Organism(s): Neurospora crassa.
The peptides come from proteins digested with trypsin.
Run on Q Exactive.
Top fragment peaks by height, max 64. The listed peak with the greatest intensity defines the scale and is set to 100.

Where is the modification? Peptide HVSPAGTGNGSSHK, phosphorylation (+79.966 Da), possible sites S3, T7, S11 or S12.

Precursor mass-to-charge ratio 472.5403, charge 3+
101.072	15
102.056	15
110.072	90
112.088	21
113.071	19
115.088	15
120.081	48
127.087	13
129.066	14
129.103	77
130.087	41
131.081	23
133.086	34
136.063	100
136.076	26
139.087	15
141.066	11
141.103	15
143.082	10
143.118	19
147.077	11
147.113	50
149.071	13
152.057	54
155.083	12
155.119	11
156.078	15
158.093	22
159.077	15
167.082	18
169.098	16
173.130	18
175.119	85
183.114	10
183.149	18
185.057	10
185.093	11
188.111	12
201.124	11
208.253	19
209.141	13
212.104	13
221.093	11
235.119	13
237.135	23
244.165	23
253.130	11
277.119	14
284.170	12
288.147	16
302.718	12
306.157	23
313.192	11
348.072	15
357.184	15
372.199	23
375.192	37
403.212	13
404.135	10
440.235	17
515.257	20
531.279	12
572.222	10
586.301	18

Take b3+ at 404.135 and b5+ at 572.222: this evidence fits S3 and not T7. On the basis of b3+ at 404.135, y5+ at 515.257 and b5+ at 572.222, the site that fits is S3, not S11. S3 fits b3+ at 404.135, y5+ at 515.257 and b5+ at 572.222; the alternative, S12, fails to. The site is S3, and the peptide is written HVS(ph)PAGTGNGSSHK.

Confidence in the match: almost certain
Fragment matches:
110.072 → imm(H)
129.103 → y1-H2O+
130.087 → y1-NH3+
147.113 → y1+
209.141 → a2+
237.135 → b2+
284.170 → y2+
306.157 → b3-H3PO4+
403.212 → b4-H3PO4+
404.135 → b3+
515.257 → y5+
572.222 → b5+